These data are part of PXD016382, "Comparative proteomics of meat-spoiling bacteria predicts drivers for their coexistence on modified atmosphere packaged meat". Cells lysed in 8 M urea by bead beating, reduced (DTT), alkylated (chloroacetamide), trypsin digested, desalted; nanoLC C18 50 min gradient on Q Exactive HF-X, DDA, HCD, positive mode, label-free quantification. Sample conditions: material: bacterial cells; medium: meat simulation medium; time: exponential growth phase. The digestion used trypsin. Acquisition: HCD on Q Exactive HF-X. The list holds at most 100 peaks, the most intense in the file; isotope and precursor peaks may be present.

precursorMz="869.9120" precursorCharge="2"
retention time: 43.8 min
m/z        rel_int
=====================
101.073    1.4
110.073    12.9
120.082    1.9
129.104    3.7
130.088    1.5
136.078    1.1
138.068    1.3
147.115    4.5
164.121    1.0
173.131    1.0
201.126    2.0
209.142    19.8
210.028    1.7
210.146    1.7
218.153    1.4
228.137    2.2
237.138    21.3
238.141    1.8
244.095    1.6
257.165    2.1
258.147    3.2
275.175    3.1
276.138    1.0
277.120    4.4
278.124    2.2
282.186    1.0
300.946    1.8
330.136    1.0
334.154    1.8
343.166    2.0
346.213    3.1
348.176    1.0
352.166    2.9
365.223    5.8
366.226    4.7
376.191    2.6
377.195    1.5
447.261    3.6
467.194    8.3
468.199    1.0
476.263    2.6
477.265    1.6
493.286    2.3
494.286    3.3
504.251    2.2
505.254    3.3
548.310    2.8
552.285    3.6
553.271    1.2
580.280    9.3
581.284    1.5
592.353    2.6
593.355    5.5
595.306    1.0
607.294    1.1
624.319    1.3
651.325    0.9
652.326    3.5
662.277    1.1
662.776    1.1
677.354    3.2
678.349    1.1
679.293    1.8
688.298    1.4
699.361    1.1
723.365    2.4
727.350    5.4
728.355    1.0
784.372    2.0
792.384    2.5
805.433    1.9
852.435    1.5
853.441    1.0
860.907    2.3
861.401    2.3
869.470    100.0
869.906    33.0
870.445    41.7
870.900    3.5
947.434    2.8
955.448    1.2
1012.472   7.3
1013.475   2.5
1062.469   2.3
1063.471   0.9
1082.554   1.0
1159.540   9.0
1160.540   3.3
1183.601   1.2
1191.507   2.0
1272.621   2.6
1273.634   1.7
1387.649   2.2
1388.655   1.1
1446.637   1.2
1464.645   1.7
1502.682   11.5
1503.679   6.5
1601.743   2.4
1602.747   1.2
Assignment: HVDDIFGYDETTAQK (almost certain)
Modified residues: none
Monoisotopic mass: 1737.7846 Da
Error: +14.3 ppm
Backbone bonds with an ion: 14 of 14
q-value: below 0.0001
Neutral mass: 1737.809 Da
Assignments:
| m/z | ion |
|---|---|
| 101.073 | Imm-Q |
| 110.073 | Imm-H |
| 120.082 | Imm-F |
| 129.104 | y1-H2O |
| 130.088 | y1-NH3 |
| 136.078 | Imm-Y |
| 147.115 | y1 |
| 209.142 | a2 |
| 210.146 | a2 isotope |
| 237.138 | b2 |
| 238.141 | b2 isotope |
| 257.165 | y2-H2O |
| 258.147 | y2-NH3 |
| 275.175 | y2 |
| 330.136 | internal VDD |
| 334.154 | b3-H2O |
| 346.213 | y3 |
| 352.166 | b3 |
| 376.191 | internal DIF |
| 447.261 | y4 |
| 467.194 | b4 |
| 468.199 | b4 isotope |
| 548.310 | y5 |
| 552.285 | a5 |
| 580.280 | b5 |
| 581.284 | b5 isotope |
| 677.354 | y6 |
| 688.298 | b12-H2O^2 |
| 727.350 | b6 |
| 728.355 | b6 isotope |
| 784.372 | b7 |
| 792.384 | y7 |
| 860.907 | precursor-H2O^2 |
| 861.401 | precursor-H2O^2 isotope |
| 869.906 | precursor^2 |
| 947.434 | b8 |
| 955.448 | y8 |
| 1012.472 | y9 |
| 1013.475 | y9 isotope |
| 1062.469 | b9 |
| 1063.471 | b9 isotope |
| 1159.540 | y10 |
| 1160.540 | y10 isotope |
| 1191.507 | b10 |
| 1272.621 | y11 |
| 1273.634 | y11 isotope |
| 1387.649 | y12 |
| 1388.655 | y12 isotope |
| 1446.637 | b13-H2O |
| 1464.645 | b13 |
| 1502.682 | y13 |
| 1503.679 | y13 isotope |
| 1601.743 | y14 |
| 1602.747 | y14 isotope |